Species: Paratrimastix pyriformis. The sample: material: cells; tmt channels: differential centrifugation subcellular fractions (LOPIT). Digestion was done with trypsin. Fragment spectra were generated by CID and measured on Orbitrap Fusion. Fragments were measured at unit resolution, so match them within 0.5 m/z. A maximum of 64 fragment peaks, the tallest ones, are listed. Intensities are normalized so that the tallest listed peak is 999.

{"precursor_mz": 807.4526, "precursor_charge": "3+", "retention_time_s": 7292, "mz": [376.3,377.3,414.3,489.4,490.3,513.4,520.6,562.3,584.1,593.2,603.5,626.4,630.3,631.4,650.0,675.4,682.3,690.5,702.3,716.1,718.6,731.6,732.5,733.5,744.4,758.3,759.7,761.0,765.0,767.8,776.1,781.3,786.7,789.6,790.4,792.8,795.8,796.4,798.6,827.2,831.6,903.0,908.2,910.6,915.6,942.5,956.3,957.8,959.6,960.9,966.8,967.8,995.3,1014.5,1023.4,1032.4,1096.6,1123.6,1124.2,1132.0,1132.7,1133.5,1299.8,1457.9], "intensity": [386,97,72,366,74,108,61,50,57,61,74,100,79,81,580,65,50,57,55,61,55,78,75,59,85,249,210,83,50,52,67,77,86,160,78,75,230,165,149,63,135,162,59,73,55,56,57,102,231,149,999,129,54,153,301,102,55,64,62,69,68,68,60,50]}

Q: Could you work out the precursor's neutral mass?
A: Multiplying (m/z − 1.00728) by 3 gives a neutral mass of 2419.336 Da.

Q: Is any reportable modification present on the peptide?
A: Yes, it has a TMT 6/10/11-plex tag on the N-terminus and a TMT 6/10/11-plex tag on K18.

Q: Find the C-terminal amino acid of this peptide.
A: Lysine [K].

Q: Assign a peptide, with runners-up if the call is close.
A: [+229.1629]-SALEQPTTQLYGADNLLK[+229.1629]
Confidence: 0.99
Lower-ranked matches: none in contention

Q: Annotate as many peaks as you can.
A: b(16)++ = 966.8, b(10)++ = 650.0, y(1)+ = 376.3, y(2)+ = 489.4, b(17)++ = 1023.4, b(5)+ = 758.3, y(7)+ = 959.6, b(13)++ = 795.8, b(12)++ = 759.7, y(15)++ = 960.9, y(5)+ = 831.6, b(16)-H2O++ = 957.8, y(1)+ 13C = 377.3, b(13)-H2O++ = 786.7, b(4)+ = 630.3, b(11)++ = 731.6, y(2)+ 13C = 490.3

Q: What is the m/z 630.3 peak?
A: The annotation at m/z 630.3 is b(4)+, which stands for the first 4 residues (SALE), charge 1+.

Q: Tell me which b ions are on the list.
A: b4, b5, b10, b11, b12, b13, b16 and b17.